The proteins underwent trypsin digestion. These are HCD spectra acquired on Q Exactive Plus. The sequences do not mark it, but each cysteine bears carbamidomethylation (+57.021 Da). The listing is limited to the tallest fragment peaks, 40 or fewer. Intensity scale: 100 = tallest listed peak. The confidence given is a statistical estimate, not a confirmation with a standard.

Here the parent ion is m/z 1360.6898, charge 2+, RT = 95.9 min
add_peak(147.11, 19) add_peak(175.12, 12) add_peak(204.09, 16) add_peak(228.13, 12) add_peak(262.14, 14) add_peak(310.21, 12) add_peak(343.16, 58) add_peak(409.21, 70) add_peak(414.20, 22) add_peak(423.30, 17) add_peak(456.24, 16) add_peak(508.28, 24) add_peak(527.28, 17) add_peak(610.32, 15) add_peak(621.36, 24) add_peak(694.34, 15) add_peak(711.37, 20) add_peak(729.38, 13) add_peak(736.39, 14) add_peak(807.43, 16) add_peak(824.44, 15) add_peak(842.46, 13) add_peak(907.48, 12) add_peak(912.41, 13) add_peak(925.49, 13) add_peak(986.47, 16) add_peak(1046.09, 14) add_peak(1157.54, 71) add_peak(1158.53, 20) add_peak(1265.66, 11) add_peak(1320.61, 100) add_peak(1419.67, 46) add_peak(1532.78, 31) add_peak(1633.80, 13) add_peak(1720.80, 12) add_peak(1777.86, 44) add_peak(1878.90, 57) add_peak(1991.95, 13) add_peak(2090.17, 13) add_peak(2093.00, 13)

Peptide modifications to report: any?
No modifications to list.

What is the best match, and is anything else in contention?
LNDLATTLTGSTLVYGNSYDLVFDK, probability 0.99

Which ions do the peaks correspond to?
147.11: y1
228.13: b2
262.14: y2
343.16: b3
409.21: y3
414.20: internal NDLA
456.24: b4
508.28: y4
527.28: b5
610.32: b6-H2O
621.36: y5
711.37: b7-H2O
729.38: b7
736.39: y6
824.44: b8-H2O
842.46: b8
925.49: b9-H2O
986.47: y8
1157.54: y10
1320.61: y11
1419.67: y12
1532.78: y13
1633.80: y14
1777.86: y16
1878.90: y17

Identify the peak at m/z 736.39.
m/z 736.39 = y6; the last 6 residues (DLVFDK), charge 1+.

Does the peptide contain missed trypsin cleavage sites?
None.